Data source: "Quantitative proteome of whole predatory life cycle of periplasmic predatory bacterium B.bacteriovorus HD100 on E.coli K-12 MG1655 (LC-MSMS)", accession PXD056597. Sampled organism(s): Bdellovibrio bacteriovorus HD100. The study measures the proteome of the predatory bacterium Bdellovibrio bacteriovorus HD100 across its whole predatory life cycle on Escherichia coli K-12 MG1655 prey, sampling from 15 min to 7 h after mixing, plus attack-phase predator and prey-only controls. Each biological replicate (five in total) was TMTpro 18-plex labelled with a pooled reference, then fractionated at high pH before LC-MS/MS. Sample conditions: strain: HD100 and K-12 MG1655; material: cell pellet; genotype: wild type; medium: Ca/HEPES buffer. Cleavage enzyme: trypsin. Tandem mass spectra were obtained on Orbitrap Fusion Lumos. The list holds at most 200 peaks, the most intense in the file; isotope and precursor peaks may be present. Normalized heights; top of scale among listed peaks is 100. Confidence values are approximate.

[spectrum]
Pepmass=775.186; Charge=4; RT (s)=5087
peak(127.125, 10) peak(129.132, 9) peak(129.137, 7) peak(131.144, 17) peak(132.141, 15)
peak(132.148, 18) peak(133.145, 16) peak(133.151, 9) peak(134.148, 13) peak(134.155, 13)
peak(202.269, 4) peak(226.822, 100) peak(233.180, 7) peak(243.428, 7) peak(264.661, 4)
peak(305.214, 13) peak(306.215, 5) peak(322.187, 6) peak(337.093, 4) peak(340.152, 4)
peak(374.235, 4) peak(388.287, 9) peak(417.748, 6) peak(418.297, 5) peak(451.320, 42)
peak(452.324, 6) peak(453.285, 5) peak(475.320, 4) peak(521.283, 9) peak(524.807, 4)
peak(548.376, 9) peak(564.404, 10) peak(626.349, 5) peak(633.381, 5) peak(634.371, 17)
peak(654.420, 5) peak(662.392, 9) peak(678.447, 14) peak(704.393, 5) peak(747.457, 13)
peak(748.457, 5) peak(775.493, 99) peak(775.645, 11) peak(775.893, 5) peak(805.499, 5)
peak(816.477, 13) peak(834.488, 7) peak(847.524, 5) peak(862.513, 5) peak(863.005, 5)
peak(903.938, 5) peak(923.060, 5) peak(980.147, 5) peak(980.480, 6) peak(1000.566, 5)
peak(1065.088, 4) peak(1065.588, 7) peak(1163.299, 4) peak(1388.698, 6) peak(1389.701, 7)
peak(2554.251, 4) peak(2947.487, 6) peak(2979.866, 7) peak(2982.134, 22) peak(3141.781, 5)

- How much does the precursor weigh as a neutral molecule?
  3096.715 Da, calculated as (m/z − 1.00728) × 4.

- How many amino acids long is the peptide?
  Residue count: 18.

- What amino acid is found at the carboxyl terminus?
  Lysine, written K.

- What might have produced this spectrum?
  (tmtpro)-SELISLTQK(tmtpro)DFEEYQNLK(tmtpro)
Estimated confidence: firm, 99%

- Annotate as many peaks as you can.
  reporter ion 127.125 | reporter ion 129.132 | reporter ion 129.137 | reporter ion 131.144 | reporter ion 132.141 | reporter ion 132.148 | reporter ion 133.145 | reporter ion 133.151 | reporter ion 134.148 | reporter ion 134.155 | cleaved tag 305.214 | cleaved tag iso1 306.215 | y1+ 451.320 | y1+ iso1 452.324 | b2+ 521.283 | y2+ 564.404 | b3+ 634.371 | y3+ 678.447 | b4+ 747.457 | b4+ iso1 748.457 | b5-H2O+ 816.477 | b5+ 834.488 | b10++ 862.513 | b12++ 1000.566 | b13++ 1065.088 | b13++ iso1 1065.588

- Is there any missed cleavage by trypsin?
  1, located after K9.

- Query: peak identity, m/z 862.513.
  Assignment for m/z 862.513: b10++, i.e. the first 10 residues (SELISLTQKD), charge 2+.